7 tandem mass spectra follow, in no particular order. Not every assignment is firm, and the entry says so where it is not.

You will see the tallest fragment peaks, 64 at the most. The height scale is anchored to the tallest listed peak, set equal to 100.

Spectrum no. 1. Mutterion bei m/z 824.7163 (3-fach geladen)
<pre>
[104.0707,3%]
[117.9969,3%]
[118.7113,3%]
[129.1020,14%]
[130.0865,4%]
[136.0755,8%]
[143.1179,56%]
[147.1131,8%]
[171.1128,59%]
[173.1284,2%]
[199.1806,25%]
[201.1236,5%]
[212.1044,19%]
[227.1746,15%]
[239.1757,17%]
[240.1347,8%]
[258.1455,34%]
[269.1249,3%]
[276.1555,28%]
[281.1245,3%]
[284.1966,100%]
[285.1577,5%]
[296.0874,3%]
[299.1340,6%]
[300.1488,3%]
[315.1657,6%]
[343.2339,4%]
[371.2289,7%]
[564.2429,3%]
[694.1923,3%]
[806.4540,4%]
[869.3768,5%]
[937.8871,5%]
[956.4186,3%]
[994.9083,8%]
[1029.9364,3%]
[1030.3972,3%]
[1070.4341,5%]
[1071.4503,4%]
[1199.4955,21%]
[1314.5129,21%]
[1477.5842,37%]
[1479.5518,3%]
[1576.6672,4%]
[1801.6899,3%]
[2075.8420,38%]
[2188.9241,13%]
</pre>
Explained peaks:
y1-18	129.1020
y1-17	130.0865
Y immonium	136.0755
a2	143.1179
y1	147.1131
b2	171.1128
int LS-28	173.1284
int II-28	199.1806
int LS	201.1236
int PN	212.1044
int II	227.1746
y2-18	258.1455
int GPN	269.1249
y2	276.1555
int PNS-18	281.1245
b3	284.1966
int PNS	299.1340
int LSGG	315.1657
int ILSG	371.2289
y15^2	937.8871
y17^2	994.9083
y18-17^2	1029.9364
y9	1199.4955
y10	1314.5129
y11	1477.5842
y12	1576.6672
y18	2075.8420
y19	2188.9241
Proposed peptides:
#1 GIILSGGPNSVYDEN[+0.9840]SFRC[+71.0371]DEK (25%)
#2 GIILSGGPNSVYDENSFR[+0.9840]C[+71.0371]DEK (5%)
Same sequence; the site is what is uncertain.

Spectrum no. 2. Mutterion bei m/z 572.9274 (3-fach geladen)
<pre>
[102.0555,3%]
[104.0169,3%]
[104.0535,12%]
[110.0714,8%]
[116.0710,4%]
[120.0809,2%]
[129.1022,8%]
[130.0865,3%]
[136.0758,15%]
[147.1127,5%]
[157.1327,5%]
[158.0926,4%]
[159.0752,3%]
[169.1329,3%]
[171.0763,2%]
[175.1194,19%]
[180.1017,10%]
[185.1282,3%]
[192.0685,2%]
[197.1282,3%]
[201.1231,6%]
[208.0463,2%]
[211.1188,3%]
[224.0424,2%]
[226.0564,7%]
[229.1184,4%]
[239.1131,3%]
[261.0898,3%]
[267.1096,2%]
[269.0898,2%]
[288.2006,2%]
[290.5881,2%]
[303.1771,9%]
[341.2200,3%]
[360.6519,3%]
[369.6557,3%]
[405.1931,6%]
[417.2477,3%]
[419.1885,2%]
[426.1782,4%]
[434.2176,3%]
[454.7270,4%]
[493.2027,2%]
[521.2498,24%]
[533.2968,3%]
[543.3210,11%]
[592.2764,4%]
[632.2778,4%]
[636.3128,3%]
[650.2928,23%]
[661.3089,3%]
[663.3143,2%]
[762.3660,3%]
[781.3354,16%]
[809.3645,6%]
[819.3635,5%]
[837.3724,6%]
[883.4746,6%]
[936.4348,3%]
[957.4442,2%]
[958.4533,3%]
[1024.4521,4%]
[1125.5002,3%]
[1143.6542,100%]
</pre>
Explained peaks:
E immonium	102.0555
M immonium	104.0535
H immonium	110.0714
y1-17	158.0926
a2	169.1329
y1	175.1194
b2	197.1282
y3	303.1771
b8^2	419.1885
y4	434.2176
int PEEH	493.2027
y5	521.2498
b5	592.2764
y6-18	632.2778
y6	650.2928
y7	781.3354
b8-18	819.3635
b8	837.3724
b9	936.4348
y10	1024.4521
y11	1125.5002
Proposed peptides:
#1 VPEEHTGSVMESMGAR (99%)
Modifications: none | Mass error: -0.2 ppm | Species: Bacillus subtilis

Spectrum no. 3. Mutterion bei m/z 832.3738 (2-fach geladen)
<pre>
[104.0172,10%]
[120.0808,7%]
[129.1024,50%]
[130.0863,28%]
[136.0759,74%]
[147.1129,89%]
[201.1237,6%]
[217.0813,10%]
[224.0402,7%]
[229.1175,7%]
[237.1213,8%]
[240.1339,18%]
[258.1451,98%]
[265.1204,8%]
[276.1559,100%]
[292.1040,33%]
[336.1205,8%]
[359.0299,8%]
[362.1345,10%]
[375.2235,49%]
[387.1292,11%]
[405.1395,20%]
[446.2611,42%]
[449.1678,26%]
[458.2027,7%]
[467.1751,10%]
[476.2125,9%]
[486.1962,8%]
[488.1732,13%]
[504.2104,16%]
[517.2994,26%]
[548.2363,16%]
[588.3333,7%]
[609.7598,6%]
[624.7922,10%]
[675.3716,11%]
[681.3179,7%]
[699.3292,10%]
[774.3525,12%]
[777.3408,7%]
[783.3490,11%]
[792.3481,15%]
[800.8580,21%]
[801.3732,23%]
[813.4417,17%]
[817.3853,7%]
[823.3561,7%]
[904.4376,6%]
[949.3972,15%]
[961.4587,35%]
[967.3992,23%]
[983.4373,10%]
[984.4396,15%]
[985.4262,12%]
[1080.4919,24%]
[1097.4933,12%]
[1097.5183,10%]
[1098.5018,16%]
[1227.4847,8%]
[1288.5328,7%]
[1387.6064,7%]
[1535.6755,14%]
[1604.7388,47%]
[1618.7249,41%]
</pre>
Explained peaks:
y1-18	129.1024
y1-17	130.0863
Y immonium	136.0759
y1	147.1129
int VE-28	201.1237
b2	217.0813
int VE	229.1175
int TY-28	237.1213
y2-18	258.1451
int TY	265.1204
y2	276.1559
b3-18	362.1345
y3	375.2235
y4	446.2611
b4-18	449.1678
b4	467.1751
y5	517.2994
b5-18	548.2363
y6	588.3333
y7	675.3716
y11-18	967.3992
y11	985.4262
y12-18	1080.4919
y12	1098.5018
Proposed peptides:
#1 DTYSVIGGGDSAAAVEK with an aluminium ion in place of three protons (+23.958 Da); the site is not settled (90%)
Species: Bacillus subtilis

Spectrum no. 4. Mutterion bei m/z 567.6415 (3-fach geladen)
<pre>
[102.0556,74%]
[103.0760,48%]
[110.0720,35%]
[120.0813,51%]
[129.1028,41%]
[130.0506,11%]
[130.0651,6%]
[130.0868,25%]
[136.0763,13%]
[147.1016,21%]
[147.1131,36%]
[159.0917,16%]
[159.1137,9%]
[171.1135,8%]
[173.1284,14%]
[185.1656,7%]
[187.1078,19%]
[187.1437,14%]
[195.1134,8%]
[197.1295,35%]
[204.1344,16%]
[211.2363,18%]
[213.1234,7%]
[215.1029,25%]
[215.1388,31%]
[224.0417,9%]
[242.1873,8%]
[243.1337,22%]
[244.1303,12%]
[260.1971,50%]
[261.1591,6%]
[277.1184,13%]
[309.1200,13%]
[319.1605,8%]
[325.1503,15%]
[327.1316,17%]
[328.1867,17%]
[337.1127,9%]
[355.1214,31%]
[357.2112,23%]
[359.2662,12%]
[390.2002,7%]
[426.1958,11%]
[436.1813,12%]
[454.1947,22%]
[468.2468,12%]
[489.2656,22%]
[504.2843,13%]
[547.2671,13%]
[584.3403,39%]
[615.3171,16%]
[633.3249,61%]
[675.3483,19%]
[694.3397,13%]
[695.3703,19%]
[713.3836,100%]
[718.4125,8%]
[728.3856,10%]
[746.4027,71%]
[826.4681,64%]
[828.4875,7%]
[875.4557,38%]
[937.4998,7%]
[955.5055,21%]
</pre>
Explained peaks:
E immonium	102.0556
F immonium	120.0813
y1-18	129.1028
y1-17	130.0868
y1	147.1131
int AV	171.1135
int EL-28	215.1388
y2-18	242.1873
int EL	243.1337
b2	244.1303
y2	260.1971
int LF	261.1591
int FE	277.1184
int N(-nh3)GAV	325.1503
b3	357.2112
y3	359.2662
int LFE	390.2002
b4	504.2843
y6	584.3403
b5-18	615.3171
b5	633.3249
y7-18	695.3703
y7	713.3836
a6	718.4125
b6	746.4027
y8	826.4681
b7	875.4557
y9-18	937.4998
y9	955.5055
Proposed peptides:
#1 KDLFELELEN(-nh3)GAVLK (70%)

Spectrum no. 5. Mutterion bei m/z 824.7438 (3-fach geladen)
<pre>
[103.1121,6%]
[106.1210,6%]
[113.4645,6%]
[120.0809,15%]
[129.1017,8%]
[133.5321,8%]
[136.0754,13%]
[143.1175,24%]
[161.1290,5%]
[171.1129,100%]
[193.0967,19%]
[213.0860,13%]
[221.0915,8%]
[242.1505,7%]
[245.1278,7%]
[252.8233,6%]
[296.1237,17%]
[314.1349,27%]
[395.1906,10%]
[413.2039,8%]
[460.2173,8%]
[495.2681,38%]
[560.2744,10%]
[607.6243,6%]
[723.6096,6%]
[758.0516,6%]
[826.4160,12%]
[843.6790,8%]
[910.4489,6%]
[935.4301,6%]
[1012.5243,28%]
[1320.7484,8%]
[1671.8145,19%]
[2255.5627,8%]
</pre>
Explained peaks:
F immonium	120.0809
y1-18	129.1017
a2	143.1175
b2	171.1129
int PD	213.0860
b3	242.1505
int FP	245.1278
int PDT-18	296.1237
int PDT	314.1349
int PDTV	413.2039
int PFSQ	460.2173
y4	495.2681
int PDTVF	560.2744
y6	826.4160
y8	1012.5243
y14	1671.8145
Proposed peptides:
#1 VAAPDTVFPFSQAESVW(diox)LPNHK (40%)

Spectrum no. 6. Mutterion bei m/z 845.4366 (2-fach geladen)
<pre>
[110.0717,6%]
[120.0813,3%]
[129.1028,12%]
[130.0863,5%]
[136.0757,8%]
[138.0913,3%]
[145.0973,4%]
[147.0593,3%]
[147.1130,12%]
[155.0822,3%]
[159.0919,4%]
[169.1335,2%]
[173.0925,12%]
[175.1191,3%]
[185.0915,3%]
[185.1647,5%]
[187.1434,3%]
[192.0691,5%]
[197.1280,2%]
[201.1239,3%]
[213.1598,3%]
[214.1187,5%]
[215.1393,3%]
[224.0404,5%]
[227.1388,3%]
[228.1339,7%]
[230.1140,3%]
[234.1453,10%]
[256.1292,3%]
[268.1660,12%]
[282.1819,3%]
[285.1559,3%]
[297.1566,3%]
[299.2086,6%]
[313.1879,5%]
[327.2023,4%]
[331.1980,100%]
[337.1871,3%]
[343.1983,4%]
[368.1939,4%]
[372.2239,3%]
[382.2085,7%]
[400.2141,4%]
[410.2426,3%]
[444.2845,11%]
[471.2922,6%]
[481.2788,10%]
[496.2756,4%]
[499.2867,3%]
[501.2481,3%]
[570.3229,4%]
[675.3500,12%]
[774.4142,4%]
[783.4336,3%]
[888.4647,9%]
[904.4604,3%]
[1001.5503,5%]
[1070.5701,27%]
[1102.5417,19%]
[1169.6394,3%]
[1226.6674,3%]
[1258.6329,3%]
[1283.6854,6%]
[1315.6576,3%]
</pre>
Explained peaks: nothing assigned
Proposed peptides: no peptide assigned

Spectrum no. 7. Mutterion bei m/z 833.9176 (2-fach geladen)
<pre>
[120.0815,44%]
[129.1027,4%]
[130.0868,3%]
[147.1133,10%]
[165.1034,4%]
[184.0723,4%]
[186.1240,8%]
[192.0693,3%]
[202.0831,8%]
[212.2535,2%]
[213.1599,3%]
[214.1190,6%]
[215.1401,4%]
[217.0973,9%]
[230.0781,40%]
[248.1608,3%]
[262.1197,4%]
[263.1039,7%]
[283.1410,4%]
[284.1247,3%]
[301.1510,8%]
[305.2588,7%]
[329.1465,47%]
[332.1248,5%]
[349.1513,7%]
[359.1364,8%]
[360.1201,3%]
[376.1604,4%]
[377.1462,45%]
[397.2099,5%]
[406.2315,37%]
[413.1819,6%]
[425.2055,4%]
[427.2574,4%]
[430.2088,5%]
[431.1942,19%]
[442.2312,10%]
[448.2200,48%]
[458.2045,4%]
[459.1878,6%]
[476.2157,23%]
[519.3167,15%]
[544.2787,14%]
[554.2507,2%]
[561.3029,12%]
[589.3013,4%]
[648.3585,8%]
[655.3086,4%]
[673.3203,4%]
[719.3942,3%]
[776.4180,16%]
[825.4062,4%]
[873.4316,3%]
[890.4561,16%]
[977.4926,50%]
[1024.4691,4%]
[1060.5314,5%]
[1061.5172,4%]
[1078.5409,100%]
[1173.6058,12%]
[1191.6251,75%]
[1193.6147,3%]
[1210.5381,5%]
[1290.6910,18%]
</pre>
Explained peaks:
F immonium	120.0815
y1-18	129.1027
y1-17	130.0868
y1	147.1133
int SN-18	184.0723
int NV-28	186.1240
int SN	202.0831
int VL	213.1599
int NV	214.1190
int LT	215.1401
int N(deam)N	230.0781
y2	248.1608
b2	263.1039
int N(deam)NV	329.1465
a3	349.1513
b3-18	359.1364
b3-17	360.1201
b3	377.1462
y4	406.2315
int N(deam)NVL	442.2312
a4	448.2200
b4-18	458.2045
b4-17	459.1878
b4	476.2157
y5	519.3167
a5	561.3029
b5	589.3013
y6	648.3585
b6-17	673.3203
y7	719.3942
y8	776.4180
p-17^2	825.4062
y9-17	873.4316
y9	890.4561
y10	977.4926
y11-18	1060.5314
y11-17	1061.5172
y11	1078.5409
y12-18	1173.6058
y12	1191.6251
y13	1290.6910
Proposed peptides:
#1 FN(deam)NVLTSNGAEITGTK (90%)
#2 FNN(deam)VLTSNGAEITGTK (10%)
Same sequence; the site is what is uncertain.
Modifications: deamidation on N2 | Mass error: -0.2 ppm | Species: Bacillus subtilis

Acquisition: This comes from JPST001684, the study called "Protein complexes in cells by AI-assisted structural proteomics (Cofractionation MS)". Species of origin: Bacillus subtilis subsp. subtilis str. 168. The digesting enzyme was trypsin. Mass spectrometer: Q Exactive.